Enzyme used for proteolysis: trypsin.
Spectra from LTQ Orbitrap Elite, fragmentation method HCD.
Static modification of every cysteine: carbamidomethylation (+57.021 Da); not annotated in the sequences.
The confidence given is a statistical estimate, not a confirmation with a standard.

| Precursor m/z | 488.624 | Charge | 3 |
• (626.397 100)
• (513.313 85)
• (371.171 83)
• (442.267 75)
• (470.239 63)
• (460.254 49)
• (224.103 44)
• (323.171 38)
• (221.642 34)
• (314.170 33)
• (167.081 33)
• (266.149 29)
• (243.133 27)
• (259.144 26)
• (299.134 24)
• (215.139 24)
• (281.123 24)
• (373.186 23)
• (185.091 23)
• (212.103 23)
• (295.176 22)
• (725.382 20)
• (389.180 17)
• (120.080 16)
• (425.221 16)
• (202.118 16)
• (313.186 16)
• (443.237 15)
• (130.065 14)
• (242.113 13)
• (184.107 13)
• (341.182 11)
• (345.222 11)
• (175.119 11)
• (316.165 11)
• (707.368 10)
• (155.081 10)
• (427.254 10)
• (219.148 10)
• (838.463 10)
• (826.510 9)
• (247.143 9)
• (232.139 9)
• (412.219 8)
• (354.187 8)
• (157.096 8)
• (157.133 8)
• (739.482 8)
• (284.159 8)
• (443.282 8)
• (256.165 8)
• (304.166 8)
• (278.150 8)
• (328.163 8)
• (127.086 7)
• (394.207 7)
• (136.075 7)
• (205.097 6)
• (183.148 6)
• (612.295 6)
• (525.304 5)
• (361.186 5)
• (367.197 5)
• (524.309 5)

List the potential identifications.
* LEALPNSLLAPLGR (prob. 0.99)

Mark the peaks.
175.119 y(1)+ +R, 232.139 y(2)+ +G, 345.222 y(3)+ +L, 221.642 y(4)++ +P, 513.313 y(5)+ +A, 626.397 y(6)+ +L, 739.482 y(7)+ +L, 826.510 y(8)+ +S, 243.133 b(2)+ +LE, 314.170 b(3)+ +A, 427.254 b(4)+ +L, 524.309 b(5)+ +P, 725.382 b(7)+ +NS, 838.463 b(8)+ +L, 707.368 b(7)-H2O+, 215.139 a(2)+, 281.123 PNS-H2O internal, 299.134 PNS internal, 412.219 LPNS internal, 525.304 PNSLL internal

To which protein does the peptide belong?
Insulin-like growth factor-binding protein complex acid labile subunit (IGFALS, P35858), residues 494 to 507.

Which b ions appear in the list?
b2, b3, b4, b5, b7 and b8.

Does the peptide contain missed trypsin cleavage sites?
Zero.